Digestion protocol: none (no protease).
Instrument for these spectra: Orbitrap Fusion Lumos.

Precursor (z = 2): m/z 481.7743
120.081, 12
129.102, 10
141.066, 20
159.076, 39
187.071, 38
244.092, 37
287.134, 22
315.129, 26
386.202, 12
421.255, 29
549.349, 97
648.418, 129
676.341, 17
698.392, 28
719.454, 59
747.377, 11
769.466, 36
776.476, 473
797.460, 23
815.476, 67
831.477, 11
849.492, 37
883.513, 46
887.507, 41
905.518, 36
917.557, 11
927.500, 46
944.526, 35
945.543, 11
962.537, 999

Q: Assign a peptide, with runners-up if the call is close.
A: GEGAVKRVF, firm, 99%

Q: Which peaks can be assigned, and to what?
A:
immonium F 120.081
a(2) 159.076
b(2) 187.071
b(3) 244.092
a(4) 287.134
b(4) 315.129
y(3) 421.255
y(4) 549.349
y(5) 648.418
b(7) 698.392
y(6) 719.454
a(8) 769.466
y(7) 776.476
b(8) 797.460
y(8)-H2O 887.507
y(8) 905.518
parent 962.537

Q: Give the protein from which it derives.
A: Protein O-mannose kinase (POMK, Q9H5K3), residues 88 to 96.

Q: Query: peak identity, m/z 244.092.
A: What appears at m/z 244.092 is b(3), namely the first 3 residues (GEG), charge 1+.

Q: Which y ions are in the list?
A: y3, y4, y5, y6, y7 and y8.